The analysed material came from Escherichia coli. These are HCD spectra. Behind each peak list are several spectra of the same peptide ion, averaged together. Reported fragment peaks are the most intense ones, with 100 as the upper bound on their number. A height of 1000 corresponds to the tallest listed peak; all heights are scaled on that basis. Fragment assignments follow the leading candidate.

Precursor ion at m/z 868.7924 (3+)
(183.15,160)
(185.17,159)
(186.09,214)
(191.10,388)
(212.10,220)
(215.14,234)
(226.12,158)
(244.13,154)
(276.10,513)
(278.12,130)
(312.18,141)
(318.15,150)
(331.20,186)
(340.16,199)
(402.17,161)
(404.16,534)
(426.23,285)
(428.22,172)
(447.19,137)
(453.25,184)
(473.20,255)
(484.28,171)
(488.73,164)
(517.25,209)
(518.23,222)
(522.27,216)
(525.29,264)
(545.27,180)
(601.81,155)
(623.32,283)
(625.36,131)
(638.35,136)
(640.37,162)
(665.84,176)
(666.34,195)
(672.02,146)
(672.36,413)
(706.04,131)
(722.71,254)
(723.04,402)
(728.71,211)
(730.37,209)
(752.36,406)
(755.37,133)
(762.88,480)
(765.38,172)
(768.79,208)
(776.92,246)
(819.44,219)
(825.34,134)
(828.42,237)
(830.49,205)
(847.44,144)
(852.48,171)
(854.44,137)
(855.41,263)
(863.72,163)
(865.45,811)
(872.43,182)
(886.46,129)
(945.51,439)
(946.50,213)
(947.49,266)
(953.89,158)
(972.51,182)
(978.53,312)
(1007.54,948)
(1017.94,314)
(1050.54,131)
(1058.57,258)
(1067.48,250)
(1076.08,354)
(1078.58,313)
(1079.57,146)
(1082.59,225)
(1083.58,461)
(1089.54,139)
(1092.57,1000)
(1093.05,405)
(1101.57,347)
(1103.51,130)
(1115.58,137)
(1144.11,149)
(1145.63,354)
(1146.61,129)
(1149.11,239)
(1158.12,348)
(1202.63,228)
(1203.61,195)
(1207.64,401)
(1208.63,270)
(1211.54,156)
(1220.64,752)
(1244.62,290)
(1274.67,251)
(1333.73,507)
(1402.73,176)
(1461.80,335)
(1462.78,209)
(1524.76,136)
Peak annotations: y_2 +TA at 191.10; y_20^2+ at 1092.57; y_21^2+ +L at 1149.11; b_8 at 865.45; b_10 +HI at 1115.58; b_18^2+ at 1007.54; b_20^2+ +TS at 1101.57; b_21^2+ +L at 1158.12; b_22^2+ +V at 1207.64; y_20-H2O^2+ at 1083.58; y_22-H2O^2+ at 1208.63; b_8-H2O at 847.44; b_20-NH3^2+ at 1093.05
Peptide call: IGHLDEVTHIISDERQVATSLVTA
Estimated confidence: highly likely, 90%
Chemical formula: C112H186N32O39
Theoretical neutral mass: 2603.3555 Da
Cleavages seen: 8 of 23
Source protein: L-fucose operon activator (fucR, P0ACK8)
Location: 220-243
Organism: Escherichia coli
Order not fixed by the main ion series: I1-H3, D5-T8, H9-I10, I11-A18, T19-S20, T23-A24